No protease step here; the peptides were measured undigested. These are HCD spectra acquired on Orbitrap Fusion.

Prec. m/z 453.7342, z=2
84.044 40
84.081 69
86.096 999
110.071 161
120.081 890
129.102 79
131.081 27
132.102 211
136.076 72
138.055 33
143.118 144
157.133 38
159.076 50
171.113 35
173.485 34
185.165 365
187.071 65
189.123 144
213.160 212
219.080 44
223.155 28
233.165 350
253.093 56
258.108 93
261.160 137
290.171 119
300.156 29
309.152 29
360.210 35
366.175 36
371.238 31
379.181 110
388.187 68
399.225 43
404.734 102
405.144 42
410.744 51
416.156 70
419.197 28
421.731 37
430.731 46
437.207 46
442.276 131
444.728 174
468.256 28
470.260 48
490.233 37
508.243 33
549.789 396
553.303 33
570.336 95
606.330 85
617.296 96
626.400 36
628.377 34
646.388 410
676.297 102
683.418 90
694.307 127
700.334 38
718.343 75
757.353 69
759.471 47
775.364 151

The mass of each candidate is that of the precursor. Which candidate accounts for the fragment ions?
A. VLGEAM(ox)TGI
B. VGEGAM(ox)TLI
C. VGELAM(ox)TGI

A, peptide VLGEAM(ox)TGI. Ion types: b and y; matched: 12 for A, 2 for B and 10 for C.

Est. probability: 0.99
Ion assignments: 132.102 -> y1 | 189.123 -> y2 | 290.171 -> y3 | 437.207 -> y4 | 508.243 -> y5 | 694.307 -> y7 | 213.160 -> b2 | 399.225 -> b4 | 470.260 -> b5 | 617.296 -> b6 | 718.343 -> b7 | 775.364 -> b8 | 171.113 -> y2-18 | 419.197 -> y4-18 | 490.233 -> y5-18 | 676.297 -> y7-18 | 700.334 -> b7-18 | 757.353 -> b8-18 | 185.165 -> a2 | 444.728 -> precursor-18(2+) | 131.081 -> TG-28 internal | 159.076 -> TG internal | 187.071 -> GE internal | 219.080 -> AM(ox) internal | 258.108 -> GEA internal | 300.156 -> LGE internal | 405.144 -> GEAM(ox) internal | 84.044 -> Imm-E-18 | 86.096 -> Imm-L/I